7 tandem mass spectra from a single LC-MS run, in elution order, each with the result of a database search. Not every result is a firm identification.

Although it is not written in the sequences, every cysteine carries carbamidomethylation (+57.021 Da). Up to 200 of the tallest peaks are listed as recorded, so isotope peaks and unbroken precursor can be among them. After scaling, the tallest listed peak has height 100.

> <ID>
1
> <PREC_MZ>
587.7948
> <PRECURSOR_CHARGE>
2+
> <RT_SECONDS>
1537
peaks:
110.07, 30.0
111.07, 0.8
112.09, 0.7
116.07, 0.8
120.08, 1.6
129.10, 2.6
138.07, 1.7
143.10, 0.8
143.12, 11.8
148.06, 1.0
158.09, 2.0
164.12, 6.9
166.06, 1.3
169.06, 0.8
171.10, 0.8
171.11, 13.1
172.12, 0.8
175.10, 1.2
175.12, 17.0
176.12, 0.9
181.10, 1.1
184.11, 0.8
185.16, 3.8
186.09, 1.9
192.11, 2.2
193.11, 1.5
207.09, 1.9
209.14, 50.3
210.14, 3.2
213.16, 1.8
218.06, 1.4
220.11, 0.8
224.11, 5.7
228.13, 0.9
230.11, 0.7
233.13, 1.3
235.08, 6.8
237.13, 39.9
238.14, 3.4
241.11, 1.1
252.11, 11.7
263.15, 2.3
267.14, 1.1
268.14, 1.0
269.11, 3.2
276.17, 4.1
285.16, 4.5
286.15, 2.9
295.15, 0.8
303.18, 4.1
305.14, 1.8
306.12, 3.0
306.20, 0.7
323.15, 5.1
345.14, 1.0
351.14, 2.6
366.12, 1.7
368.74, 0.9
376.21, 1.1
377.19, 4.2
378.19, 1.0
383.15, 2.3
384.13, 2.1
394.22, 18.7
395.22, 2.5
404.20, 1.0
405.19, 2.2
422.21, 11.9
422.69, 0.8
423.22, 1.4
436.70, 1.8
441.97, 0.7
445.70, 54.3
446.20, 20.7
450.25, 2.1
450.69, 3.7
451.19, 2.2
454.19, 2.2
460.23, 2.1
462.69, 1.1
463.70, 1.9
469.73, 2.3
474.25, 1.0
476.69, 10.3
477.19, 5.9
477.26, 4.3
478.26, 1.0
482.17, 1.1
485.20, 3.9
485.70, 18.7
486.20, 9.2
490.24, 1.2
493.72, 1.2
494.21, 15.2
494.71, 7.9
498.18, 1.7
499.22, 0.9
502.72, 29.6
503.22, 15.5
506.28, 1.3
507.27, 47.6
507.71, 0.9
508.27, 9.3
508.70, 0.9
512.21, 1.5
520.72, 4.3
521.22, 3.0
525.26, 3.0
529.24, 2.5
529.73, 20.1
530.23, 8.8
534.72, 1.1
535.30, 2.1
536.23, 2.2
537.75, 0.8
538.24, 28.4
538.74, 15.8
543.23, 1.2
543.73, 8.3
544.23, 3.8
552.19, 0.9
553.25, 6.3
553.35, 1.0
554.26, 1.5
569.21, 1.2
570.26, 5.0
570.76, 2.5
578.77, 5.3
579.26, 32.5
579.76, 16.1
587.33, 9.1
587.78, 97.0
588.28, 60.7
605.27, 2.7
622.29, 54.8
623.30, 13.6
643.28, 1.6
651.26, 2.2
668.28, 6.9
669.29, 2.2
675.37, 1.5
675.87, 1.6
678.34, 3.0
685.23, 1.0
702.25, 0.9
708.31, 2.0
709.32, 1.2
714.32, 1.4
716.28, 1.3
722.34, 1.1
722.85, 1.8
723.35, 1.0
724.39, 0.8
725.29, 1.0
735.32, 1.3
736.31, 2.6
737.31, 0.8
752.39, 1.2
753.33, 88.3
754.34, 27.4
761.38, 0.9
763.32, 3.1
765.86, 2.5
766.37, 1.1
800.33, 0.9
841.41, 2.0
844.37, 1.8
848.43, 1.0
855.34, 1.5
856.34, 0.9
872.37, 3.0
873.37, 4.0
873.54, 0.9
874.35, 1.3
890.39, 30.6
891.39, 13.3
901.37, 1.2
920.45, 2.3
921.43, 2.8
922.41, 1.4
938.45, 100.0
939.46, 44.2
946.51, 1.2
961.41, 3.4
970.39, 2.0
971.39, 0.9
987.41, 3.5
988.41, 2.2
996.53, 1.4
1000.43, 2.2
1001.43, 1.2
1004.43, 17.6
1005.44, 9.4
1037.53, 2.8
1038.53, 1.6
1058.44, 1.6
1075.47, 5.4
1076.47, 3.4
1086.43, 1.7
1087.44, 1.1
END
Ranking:
1) HVPYSVSETR (99%)
Assignments: y8 938.45, a2 209.14, y8 13C 939.46, b2 237.13, imm. H 110.07, y1 175.12, y2 276.17, b2 13C 238.14, a2 13C 210.14, y6 678.34, y9 1037.53, y8-NH3 921.43, y8-H2O 920.45, y8++ 469.73, y7 841.41, y1-NH3 158.09, y1 13C 176.12, imm. H 13C 111.07, imm. R-NH3 112.09
Likely also present: VANHMDGFQR (2+, m/z 587.77): b2 171.11, b3 285.16, y2 303.18, b4 422.21, y3 450.25, y4 507.27, b5 553.25, y5 622.29, b6 668.28, y6 753.33, b8 872.37, y7 890.39, b9 1000.43, y8 1004.43, y9 1075.47

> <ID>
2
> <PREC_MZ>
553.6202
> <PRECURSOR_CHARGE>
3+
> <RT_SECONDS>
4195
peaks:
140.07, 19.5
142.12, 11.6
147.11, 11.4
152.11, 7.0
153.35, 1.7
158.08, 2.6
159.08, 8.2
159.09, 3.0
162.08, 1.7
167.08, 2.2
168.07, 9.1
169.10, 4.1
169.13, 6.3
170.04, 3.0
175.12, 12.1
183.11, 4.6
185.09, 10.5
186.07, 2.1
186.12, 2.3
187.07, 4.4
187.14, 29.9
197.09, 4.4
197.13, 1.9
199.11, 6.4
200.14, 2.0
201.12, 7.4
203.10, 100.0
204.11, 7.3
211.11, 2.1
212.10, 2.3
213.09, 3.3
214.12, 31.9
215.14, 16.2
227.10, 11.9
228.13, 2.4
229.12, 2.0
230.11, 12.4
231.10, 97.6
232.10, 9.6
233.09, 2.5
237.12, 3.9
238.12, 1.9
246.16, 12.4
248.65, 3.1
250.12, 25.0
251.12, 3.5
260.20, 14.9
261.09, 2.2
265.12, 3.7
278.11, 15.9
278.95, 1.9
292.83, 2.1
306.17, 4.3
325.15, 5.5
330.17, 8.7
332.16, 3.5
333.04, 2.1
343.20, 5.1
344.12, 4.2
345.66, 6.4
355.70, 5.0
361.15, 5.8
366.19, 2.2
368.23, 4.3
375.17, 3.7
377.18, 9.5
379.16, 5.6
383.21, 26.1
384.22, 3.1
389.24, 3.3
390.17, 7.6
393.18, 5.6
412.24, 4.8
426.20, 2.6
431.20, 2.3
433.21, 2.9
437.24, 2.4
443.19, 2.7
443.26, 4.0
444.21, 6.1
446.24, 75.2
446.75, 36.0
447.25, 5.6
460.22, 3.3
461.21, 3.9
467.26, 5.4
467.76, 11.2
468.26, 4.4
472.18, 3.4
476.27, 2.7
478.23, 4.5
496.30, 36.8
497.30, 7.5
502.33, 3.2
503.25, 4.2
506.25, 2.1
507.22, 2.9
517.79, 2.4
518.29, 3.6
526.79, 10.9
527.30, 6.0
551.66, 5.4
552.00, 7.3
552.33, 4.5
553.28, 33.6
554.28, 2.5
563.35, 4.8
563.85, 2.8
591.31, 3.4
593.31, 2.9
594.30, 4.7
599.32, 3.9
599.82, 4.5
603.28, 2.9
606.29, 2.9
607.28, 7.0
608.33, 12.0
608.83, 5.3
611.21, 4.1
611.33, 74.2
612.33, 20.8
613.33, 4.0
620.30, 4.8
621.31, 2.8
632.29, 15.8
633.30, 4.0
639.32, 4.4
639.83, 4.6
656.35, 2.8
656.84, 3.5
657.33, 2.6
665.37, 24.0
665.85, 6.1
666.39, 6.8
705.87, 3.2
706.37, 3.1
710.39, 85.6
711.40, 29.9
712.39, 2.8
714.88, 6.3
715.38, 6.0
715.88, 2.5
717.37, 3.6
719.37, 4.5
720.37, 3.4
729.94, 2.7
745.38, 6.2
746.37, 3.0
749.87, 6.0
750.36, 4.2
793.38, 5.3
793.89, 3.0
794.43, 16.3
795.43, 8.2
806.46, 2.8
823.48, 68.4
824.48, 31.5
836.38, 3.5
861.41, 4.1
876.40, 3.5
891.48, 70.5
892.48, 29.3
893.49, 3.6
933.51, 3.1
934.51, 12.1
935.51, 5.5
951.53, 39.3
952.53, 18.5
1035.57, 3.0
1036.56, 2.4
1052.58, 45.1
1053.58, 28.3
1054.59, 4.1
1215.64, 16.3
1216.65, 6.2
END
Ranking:
1) TEVNYTQLVDLHAR (99%)
Assignments: a2 203.10, b2 231.10, y6 710.39, y5 611.33, y7 823.48, y9 1052.58, y8 951.53, y4 496.30, int VN 214.12, y7 13C 824.48, y6 13C 711.40, y9 13C 1053.58, y3 383.21, int NY-CO 250.12, y5 13C 612.33, y8 13C 952.53, y10 1215.64, int NY 278.11, int TQ 230.11, y2 246.16, y8-NH3 934.51, y1 175.12, y10++ 608.33, y8-NH3++ 467.76, y9++ 526.79, b2 13C 232.10, int VNY 377.18, b3 330.17, y4 13C 497.30, int EV-CO 201.12, a2 13C 204.11, b5 607.28, y12++ 714.88, y10 13C 1216.65, b4 444.21, y12++ 13C 715.38, y9++ 13C 527.30, int NYT-H2O 361.15, int YTQ 393.18, int NYT 379.16, y8-NH3 13C 935.51, y8-H2O++ 467.26, y10++ 13C 608.83, int TQL 343.20, y6++ 355.70, y7++ 412.24, y5-NH3 594.30, y10-H2O++ 13C 599.82, y8-NH3++ 13C 468.26, y5++ 306.17, y9 13C2 1054.59, y5 13C2 613.33, int YT-CO 237.12, y10-H2O++ 599.32, int YTQ-H2O 375.17, int YT 265.12, b7 836.38, y11-NH3++ 656.84, int NY-CO 13C 251.12, b2-H2O 213.09, y3 13C 384.22, y4++ 248.65, int NYTQ 507.22, y5-H2O 593.31, y7-NH3 806.46, y8++ 476.27, b4-H2O 426.20, y12++ 13C2 715.88, y9-H2O++ 517.79, int VN-CO 186.12, y3-NH3 366.19, int EV-H2O 211.11, int EV 229.12

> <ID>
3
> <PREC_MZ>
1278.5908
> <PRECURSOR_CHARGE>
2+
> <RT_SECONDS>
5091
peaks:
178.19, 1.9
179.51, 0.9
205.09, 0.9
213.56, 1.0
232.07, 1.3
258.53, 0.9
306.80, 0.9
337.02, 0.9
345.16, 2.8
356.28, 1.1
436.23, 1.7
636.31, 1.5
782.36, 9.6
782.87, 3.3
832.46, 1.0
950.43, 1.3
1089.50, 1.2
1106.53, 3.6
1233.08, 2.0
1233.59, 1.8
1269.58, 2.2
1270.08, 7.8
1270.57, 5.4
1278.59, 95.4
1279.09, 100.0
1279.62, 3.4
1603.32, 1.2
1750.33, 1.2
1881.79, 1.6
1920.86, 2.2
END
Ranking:
1) ACLISLGYDVENDRQGEAEFNR (90%)
Assignments: p++ 13C 1279.09, p++ 1278.59, y13++ 782.36, p-NH3++ 1270.08, p-NH3++ 13C 1270.57, y9 1106.53, y13++ 13C 782.87, b3 345.16, p-H2O++ 1269.58, b17 1920.86, y3 436.23, y16-NH3 1881.79, y5 636.31, b2 232.07, y8 950.43, y9-NH3 1089.50

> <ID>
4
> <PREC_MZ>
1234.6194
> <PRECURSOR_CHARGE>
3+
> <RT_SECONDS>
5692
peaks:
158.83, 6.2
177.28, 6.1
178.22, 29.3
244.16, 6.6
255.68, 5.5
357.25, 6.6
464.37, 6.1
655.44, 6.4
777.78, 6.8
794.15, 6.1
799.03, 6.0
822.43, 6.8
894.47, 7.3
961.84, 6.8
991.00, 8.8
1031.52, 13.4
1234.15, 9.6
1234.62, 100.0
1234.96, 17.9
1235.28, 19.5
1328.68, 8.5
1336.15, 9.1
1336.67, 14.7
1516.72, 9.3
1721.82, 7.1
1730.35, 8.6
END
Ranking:
1) LISEQVSHHPPISAFHAEGLNNDFIFHGSIYPK (60%)
2) none of these (40%)
Assignments: p+++ 1234.62, p+++ 13C 1234.96, b9 1031.52, y27++ 1516.72, y24++ 1336.15, b18++ 991.00, b8 894.47, b15++ 822.43, y2 244.16

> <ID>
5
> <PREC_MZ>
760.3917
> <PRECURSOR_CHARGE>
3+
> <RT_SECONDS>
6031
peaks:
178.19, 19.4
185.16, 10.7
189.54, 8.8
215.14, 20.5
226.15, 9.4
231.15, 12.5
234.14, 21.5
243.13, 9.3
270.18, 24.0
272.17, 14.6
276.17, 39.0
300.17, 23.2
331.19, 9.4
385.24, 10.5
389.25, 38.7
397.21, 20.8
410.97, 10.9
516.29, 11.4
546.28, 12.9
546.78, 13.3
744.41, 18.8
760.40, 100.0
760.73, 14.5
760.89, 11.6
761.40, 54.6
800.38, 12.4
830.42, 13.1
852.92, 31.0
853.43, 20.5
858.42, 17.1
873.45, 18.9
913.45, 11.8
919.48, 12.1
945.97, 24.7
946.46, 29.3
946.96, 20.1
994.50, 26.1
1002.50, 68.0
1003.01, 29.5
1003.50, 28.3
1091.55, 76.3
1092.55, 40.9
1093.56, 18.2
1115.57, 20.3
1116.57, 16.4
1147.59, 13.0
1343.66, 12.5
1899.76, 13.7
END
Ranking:
1) FKLWFTLDHPPKDWAYSK (90%)
Assignments: y9 1091.55, y16++ 1002.50, y9 13C 1092.55, b2 276.17, b3 389.25, y14++ 852.92, y15++ 13C 946.46, y8 994.50, y15++ 945.97, int LW 300.17, y2 234.14, y3 397.21, int TL 215.14, y14++ 13C 853.43, y15++ 13C2 946.96, y9 13C2 1093.56, y9++ 546.28, y11 1343.66, int PK 226.15

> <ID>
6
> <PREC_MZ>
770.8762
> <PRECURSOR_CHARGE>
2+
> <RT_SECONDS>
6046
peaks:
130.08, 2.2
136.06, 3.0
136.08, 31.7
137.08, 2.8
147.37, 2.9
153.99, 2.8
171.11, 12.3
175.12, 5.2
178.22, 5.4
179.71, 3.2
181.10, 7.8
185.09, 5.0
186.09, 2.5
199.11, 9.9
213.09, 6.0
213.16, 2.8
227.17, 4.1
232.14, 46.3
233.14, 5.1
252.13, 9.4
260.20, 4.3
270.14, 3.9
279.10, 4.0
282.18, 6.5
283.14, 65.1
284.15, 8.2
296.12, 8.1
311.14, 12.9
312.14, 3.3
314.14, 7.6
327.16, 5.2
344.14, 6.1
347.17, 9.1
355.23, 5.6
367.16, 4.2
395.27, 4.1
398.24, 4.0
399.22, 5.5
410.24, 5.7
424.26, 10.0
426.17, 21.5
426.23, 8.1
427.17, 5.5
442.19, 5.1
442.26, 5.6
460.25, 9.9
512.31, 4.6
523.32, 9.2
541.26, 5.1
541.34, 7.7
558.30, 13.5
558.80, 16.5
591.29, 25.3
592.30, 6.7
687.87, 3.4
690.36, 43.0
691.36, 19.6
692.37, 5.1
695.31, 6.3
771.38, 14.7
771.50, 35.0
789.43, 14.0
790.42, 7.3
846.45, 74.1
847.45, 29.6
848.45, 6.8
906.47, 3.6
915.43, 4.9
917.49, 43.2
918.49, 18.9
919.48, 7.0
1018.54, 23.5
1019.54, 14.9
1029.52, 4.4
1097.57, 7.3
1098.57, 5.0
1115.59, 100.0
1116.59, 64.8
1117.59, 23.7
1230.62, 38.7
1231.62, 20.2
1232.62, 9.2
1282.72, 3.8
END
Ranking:
1) FYDPTAGVVMLDGR (99%)
Assignments: y11 1115.59, y8 846.45, a2 283.14, y11 13C 1116.59, y2 232.14, y9 917.49, y6 690.36, y12 1230.62, imm. Y 136.08, y8 13C 847.45, y5 591.29, y11 13C2 1117.59, y10 1018.54, b3 426.17, y12 13C 1231.62, y6 13C 691.36, y9 13C 918.49, y11++ 13C 558.80, y10 13C 1019.54, y7 789.43, y11++ 558.30, b2 311.14, int PT-CO 171.11, y4 460.25, int PT 199.11, int PTA-H2O 252.13, y12 13C2 1232.62, y3 347.17, a2 13C 284.15, int PTAGV 426.23, int DPT-H2O 296.12, int PT-H2O 181.10, int DPT 314.14, y11-H2O 1097.57, y9 13C2 919.48, y8 13C2 848.45, y5 13C 592.30, b6 695.31, int DP 213.09, b3 13C 427.17, y1 175.12, int PTAG 327.16, y2 13C 233.14, y11-H2O 13C 1098.57, int DP-CO 185.09, int YD 279.10, int PTA 270.14, b2 13C 312.14, imm. Y 13C 137.08

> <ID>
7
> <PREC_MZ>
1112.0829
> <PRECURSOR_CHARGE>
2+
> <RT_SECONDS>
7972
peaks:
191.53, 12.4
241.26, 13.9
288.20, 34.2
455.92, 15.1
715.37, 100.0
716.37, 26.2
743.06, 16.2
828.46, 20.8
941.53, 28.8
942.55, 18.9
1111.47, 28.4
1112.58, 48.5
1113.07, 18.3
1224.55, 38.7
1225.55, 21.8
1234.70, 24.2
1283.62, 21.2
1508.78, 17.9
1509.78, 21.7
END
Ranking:
1) ELGGLGMLSMGHVLIPQSDLR (90%)
Assignments: y6 715.37, y2 288.20, y8 941.53, y6 13C 716.37, y11 1234.70, b15 13C 1509.78, y7 828.46, y8 13C 942.55, b15 1508.78

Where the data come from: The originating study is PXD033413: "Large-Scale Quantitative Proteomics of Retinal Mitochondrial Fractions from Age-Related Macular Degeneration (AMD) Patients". Sample organism: Homo sapiens. For digestion, trypsin was used. The spectra were recorded on Orbitrap Fusion Lumos.